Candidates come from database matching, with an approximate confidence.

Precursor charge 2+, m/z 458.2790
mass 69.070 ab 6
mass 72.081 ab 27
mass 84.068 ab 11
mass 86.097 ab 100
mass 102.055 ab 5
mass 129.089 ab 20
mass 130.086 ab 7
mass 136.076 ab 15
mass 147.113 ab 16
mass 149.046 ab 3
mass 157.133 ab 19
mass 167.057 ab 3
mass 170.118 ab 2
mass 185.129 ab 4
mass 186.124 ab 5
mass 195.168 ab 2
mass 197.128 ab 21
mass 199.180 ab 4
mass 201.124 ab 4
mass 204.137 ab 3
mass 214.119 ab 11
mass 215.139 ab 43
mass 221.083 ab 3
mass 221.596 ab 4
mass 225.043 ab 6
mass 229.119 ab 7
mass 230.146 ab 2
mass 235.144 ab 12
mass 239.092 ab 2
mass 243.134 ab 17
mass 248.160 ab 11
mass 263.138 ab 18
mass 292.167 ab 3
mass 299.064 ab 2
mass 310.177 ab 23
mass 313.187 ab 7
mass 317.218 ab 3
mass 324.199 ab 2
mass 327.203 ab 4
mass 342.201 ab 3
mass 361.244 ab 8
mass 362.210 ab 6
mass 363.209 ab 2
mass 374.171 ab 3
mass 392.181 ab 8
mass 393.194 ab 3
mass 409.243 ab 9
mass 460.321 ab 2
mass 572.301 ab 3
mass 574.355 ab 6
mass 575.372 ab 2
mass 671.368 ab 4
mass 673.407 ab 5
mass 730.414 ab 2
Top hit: EIVNVLTK
Match probability: 0.99
Other possibilities: none close
Modifications: none
Molecular formula: C41H74N10O13
Calculated monoisotopic mass: 914.5437 Da
Precursor error: -0.3 ppm
Intensity explained: 52%
Backbone bonds with an ion: 5 of 7
Source protein: Glutamine synthetase (glnA, A0A0H2ZNI4)
Observed mass: 914.543 Da
Residues the ladder does not order: E1-I2, N4-V5
Peak identities:
mass 69.070 ab 6 annotation ?
mass 72.081 ab 27 annotation immonium V
mass 84.068 ab 11 annotation ?
mass 86.097 ab 100 annotation immonium L/I
mass 102.055 ab 5 annotation a1
mass 129.089 ab 20 annotation ?
mass 130.086 ab 7 annotation y1-17
mass 136.076 ab 15 annotation ?
mass 147.113 ab 16 annotation y1
mass 149.046 ab 3 annotation ?
mass 157.133 ab 19 annotation ?
mass 167.057 ab 3 annotation ?
mass 170.118 ab 2 annotation ?
mass 185.129 ab 4 annotation ?
mass 186.124 ab 5 annotation int. VN-28
mass 195.168 ab 2 annotation ?
mass 197.128 ab 21 annotation ?
mass 199.180 ab 4 annotation ?
mass 201.124 ab 4 annotation ?
mass 204.137 ab 3 annotation ?
mass 214.119 ab 11 annotation int. VN
mass 215.139 ab 43 annotation a2
mass 221.083 ab 3 annotation ?
mass 221.596 ab 4 annotation ?
mass 225.043 ab 6 annotation ?
mass 229.119 ab 7 annotation ?
mass 230.146 ab 2 annotation ?
mass 235.144 ab 12 annotation ?
mass 239.092 ab 2 annotation ?
mass 243.134 ab 17 annotation b2
mass 248.160 ab 11 annotation y2
mass 263.138 ab 18 annotation ?
mass 292.167 ab 3 annotation ?
mass 299.064 ab 2 annotation ?
mass 310.177 ab 23 annotation ?
mass 313.187 ab 7 annotation int. VNV
mass 317.218 ab 3 annotation ?
mass 324.199 ab 2 annotation ?
mass 327.203 ab 4 annotation int. IVN
mass 342.201 ab 3 annotation b3
mass 361.244 ab 8 annotation y3
mass 362.210 ab 6 annotation ?
mass 363.209 ab 2 annotation ?
mass 374.171 ab 3 annotation ?
mass 392.181 ab 8 annotation ?
mass 393.194 ab 3 annotation ?
mass 409.243 ab 9 annotation ?
mass 460.321 ab 2 annotation ?
mass 572.301 ab 3 annotation ?
mass 574.355 ab 6 annotation y5
mass 575.372 ab 2 annotation ?
mass 671.368 ab 4 annotation ?
mass 673.407 ab 5 annotation ?
mass 730.414 ab 2 annotation ?

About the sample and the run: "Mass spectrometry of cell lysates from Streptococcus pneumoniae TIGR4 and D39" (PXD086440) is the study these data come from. Organisms in this study: Streptococcus pneumoniae TIGR4 and Streptococcus pneumoniae D39. Proteolysis: trypsin. For these measurements the instrument was Q Exactive HF.